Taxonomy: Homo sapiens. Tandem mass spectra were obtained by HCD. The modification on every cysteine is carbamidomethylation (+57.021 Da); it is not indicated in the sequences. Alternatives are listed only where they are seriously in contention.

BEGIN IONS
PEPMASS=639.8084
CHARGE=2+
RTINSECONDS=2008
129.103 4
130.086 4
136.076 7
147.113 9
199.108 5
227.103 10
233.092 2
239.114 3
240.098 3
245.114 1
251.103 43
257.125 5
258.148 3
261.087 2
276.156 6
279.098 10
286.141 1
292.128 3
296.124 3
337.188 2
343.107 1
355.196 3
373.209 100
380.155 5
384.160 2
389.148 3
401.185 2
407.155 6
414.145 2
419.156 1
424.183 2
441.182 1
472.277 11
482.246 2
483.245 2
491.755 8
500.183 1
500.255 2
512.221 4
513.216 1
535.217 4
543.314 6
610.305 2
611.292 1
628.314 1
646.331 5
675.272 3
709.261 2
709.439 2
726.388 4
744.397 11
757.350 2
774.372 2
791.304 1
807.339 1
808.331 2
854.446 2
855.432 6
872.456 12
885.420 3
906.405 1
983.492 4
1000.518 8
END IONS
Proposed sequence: N(deam)YKQPFHSEK
Confidence: tentative, 55%
Other contenders: none of these (tentative, 45%)
Measured neutral mass: 1277.602 Da
Fragment ions: 129.103 (y1-H2O), 130.086 (y1-NH3), 136.076 (imm. Y), 147.113 (y1), 251.103 (a2), 258.148 (y2-H2O), 261.087 (b2-H2O), 276.156 (y2), 279.098 (b2), 491.755 (y8-H2O^2+), 983.492 (y8-NH3), 1000.518 (y8)